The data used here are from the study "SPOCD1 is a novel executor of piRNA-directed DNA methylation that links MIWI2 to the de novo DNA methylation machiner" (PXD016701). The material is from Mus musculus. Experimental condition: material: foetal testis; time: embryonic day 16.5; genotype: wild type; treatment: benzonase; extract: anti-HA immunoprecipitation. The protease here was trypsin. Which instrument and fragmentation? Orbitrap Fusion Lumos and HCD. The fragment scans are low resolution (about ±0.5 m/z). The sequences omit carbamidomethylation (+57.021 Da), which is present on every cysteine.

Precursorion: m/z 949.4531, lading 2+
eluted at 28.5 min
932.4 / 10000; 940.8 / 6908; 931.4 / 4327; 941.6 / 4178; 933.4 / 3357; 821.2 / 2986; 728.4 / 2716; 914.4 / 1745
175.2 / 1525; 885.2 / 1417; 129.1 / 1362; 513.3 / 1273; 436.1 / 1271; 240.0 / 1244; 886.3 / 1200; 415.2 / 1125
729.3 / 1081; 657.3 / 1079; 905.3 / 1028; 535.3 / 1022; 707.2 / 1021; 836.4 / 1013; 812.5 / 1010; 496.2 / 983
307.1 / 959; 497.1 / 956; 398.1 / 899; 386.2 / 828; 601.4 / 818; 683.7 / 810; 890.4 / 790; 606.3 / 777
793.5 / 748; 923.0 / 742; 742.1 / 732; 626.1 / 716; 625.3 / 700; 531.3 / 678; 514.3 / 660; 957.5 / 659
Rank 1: EKKEDSHSNDQSPQIR
Match probability: 0.99
Other candidates: none in contention
Modifications: none; Precursor error: -0.5 ppm; Bond coverage: 8 of 15; From protein: Echinoderm microtubule-associated protein-like 4 (Eml4, Q3UMY5); Position in protein: 127-142; Taxon: Mus musculus; Order not fixed by the main ion series: E4-S8, N9-D10, Q11-S12, Q14-I15
Interpreted peaks: 175.2 y1; 240.0 b2-H2O; 386.2 b3; 496.2 y4-NH3; 513.3 y4; 728.4 y6; 729.3 y6 isotope; 742.1 b13²⁺; 821.2 y14²⁺; 836.4 b7-H2O; 885.2 y15²⁺; 940.8 precursor-H2O²⁺; 957.5 y8